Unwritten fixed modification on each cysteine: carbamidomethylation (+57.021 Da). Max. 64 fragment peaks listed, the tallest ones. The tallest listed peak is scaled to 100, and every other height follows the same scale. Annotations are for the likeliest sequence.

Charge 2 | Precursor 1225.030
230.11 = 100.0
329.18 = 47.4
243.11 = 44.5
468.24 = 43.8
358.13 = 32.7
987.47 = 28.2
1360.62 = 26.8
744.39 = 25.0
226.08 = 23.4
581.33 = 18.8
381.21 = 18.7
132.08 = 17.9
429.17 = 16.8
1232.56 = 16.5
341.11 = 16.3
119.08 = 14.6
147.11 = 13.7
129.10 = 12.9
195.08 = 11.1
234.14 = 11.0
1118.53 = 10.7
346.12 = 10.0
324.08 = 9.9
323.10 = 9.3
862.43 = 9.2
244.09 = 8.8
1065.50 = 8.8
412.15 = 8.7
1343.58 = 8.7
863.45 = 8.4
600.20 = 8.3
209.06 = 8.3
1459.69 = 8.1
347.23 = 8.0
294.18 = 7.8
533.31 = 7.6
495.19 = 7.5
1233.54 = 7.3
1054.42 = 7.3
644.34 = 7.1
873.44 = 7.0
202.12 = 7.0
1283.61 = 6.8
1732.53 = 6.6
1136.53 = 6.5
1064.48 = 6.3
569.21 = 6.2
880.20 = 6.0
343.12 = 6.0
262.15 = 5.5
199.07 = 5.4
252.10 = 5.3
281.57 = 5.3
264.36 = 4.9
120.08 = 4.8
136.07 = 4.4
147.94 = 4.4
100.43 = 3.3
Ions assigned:
y1: 147.11
y2: 294.18
y3: 381.21
y4: 468.24
y5: 581.33
y6: 744.39
y7: 873.44
y8: 987.47
y9: 1118.53
y10: 1232.56
y11: 1360.62
y12: 1459.69
b2: 243.11
b3: 358.13
b4: 429.17
y1-H2O: 129.10
y11-NH3: 1343.58
b2-NH3: 226.08
b3-NH3: 341.11
b4-NH3: 412.15
QD internal: 244.09
Imm-F: 120.08
Imm-Y: 136.07
ID: NQDATEDTDVQNMNEYLSSFK
Conf.: secure, 99%
Formula: C101H153N27O42S
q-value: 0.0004
Observed mass: 2448.045 Da
Residues whose order the peaks leave open: N1-Q2, T5-D9

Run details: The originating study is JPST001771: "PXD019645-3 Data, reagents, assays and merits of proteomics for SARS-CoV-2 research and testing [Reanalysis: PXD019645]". Recorded for this sample: material: cells. Digestion: trypsin. Instrument of acquisition: Orbitrap Fusion Lumos.